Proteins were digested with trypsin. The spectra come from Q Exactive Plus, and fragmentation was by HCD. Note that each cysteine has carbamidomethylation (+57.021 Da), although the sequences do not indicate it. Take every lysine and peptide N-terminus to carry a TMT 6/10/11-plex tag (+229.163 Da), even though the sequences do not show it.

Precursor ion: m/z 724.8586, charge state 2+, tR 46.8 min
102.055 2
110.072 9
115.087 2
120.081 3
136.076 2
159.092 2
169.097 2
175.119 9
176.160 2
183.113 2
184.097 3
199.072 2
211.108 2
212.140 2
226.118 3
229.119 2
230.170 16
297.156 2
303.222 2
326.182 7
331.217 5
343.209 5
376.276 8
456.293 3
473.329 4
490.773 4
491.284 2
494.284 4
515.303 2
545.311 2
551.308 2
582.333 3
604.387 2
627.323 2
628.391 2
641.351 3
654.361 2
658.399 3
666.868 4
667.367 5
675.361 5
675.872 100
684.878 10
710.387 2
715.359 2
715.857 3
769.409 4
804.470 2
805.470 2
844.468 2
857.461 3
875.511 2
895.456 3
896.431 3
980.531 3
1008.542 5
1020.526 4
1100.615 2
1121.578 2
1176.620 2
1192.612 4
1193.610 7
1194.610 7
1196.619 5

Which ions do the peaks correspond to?
y1 +R	175.119
y3 +PA	343.209
y4 +L	456.293
b1 +T	331.217
b2 +Y	494.284
b3 +F	641.351
b4 +Q	769.409
y3-NH3	326.182
y6-H3PO4	582.333
y8-H3PO4	857.461
y9-H3PO4	1020.526
b6-H3PO4	895.456
b7-H3PO4	1008.542
b9-H3PO4	1176.620
a1	303.222
precursor-H3PO4^2	675.872
precursor-H2O^2	715.857
int. PA	169.097
imm(F)	120.081
imm(Y)	136.076
intact tag	230.170

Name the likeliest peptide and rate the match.
TYFQGS[+79.9663]LPAR (0.99)